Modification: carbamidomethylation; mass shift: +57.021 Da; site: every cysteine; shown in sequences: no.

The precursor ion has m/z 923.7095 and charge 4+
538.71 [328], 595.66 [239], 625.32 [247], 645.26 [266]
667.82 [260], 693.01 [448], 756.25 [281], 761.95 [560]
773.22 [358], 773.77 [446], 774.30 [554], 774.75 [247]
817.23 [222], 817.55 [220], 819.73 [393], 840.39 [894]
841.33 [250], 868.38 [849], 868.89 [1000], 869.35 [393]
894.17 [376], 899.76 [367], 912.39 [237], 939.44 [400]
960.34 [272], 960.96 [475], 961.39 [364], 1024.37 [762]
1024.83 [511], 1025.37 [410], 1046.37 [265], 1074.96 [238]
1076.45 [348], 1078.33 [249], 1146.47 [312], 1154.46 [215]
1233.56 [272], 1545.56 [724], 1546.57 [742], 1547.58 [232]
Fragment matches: 625.32 -> y5 | 1146.47 -> y10 | 1233.56 -> y11 +S | 1545.56 -> y15 | 840.39 -> b8 | 939.44 -> b9 +V | 1076.45 -> b10 +H | 538.71 -> b10++ | 595.66 -> b11++ +L | 645.26 -> b12++ +V | 774.30 -> b15++ +N[Deamidated]GS | 868.89 -> b17++ +MG | 960.96 -> b19++ +LA | 1024.37 -> b20++ +Q | 1154.46 -> y34-H2O+++ or y34-NH3+++ | 841.33 -> b8 isotope | 1546.57 -> y15 isotope
Peptide: GRPTVEAEVHLVN[Deamidated]GSMGLAQVPSGASTGSFEAHELR
Conf.: more likely than not
Other candidates: none in contention
Precursor neutral mass: 3690.809 Da

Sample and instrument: The sample under study is from Trichodesmium erythraeum IMS101. The sample: strain: IMS101. Enzymatic digestion was performed using trypsin. Instrument of acquisition: Orbitrap Fusion. Expect fragment mass errors of up to 0.5 m/z.